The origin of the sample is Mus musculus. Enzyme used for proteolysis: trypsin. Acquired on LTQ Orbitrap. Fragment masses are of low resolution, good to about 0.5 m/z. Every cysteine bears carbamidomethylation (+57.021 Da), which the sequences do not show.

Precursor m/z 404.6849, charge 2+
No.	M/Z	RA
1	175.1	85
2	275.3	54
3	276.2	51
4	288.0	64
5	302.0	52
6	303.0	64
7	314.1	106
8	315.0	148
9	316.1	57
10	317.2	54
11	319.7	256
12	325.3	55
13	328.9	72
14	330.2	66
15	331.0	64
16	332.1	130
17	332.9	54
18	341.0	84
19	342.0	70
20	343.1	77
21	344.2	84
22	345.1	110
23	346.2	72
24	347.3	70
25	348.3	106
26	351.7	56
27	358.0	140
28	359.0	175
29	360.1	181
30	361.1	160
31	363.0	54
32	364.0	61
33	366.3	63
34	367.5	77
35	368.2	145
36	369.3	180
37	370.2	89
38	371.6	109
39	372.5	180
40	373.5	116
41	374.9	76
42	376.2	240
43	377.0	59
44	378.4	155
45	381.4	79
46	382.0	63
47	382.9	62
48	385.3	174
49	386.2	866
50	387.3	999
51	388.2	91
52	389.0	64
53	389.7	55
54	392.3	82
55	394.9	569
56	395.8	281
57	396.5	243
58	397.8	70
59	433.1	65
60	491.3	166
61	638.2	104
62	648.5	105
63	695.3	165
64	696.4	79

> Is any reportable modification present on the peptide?
Affirmative: oxidation on M3.

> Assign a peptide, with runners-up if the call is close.
IGM[Oxidation]DGSGR (99%)

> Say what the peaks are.
175.1,y1
376.2,y4
491.3,y5
638.2,y6
695.3,y7
348.3,y7^2+
433.1,b4
377.0,y4 isotope
696.4,y7 isotope

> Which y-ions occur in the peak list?
y1, y4, y5, y6 and y7.

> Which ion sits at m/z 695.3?
For m/z 695.3, the assignment is y7: the last 7 residues (GMDGSGR), charge 1+.

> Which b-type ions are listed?
b4.